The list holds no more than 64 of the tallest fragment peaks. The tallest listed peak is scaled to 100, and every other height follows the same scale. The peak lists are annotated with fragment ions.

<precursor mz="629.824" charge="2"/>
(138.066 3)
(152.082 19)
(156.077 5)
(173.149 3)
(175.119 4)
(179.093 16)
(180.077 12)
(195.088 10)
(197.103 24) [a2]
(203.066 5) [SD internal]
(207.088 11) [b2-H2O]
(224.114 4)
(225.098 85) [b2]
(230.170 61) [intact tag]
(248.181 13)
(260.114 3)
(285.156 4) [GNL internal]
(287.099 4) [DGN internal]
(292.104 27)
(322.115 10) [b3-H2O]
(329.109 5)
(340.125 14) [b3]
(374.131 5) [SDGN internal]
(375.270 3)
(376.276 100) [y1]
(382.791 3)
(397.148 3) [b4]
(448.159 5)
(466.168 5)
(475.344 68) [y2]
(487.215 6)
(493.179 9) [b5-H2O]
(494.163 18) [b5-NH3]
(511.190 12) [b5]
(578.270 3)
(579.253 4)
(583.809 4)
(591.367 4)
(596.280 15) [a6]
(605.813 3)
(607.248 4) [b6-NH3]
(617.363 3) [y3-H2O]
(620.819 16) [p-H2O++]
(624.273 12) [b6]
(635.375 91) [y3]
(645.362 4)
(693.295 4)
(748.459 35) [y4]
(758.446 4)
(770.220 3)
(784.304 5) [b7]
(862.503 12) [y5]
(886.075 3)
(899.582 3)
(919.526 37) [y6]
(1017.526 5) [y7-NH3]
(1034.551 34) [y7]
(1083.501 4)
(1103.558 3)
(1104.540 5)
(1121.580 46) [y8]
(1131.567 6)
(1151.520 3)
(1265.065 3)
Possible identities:
* HSDGNLC[Carbamidomethyl]VK[TMT6plex] (prob. 99%)
PTMs: carbamidomethylation on C7 and a TMT 6/10/11-plex tag on K9
Formula: C49[13C]4H88N15[15N]O17S
Monoisotopic mass: 1257.6339 Da
Protein match: Signal recognition particle 9 kDa protein (SRP9, P49458)
Measured neutral mass: 1257.633 Da
Order taken from the database: none

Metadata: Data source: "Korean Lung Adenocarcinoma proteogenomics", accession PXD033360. Organism: Homo sapiens. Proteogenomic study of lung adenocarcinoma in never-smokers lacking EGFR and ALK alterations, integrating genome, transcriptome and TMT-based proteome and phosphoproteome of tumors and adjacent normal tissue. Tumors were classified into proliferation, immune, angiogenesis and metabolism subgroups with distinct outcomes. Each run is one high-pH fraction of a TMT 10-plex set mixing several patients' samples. Experimental condition: material: lung tissue; clinical group: never-smoker lung adenocarcinoma without EGFR or ALK alteration; extract: tryptic peptides, high-pH reversed-phase fraction, global proteome; fraction: 18. Proteolytic enzyme: trypsin. Precursors were fragmented using HCD; instrument: Q Exactive.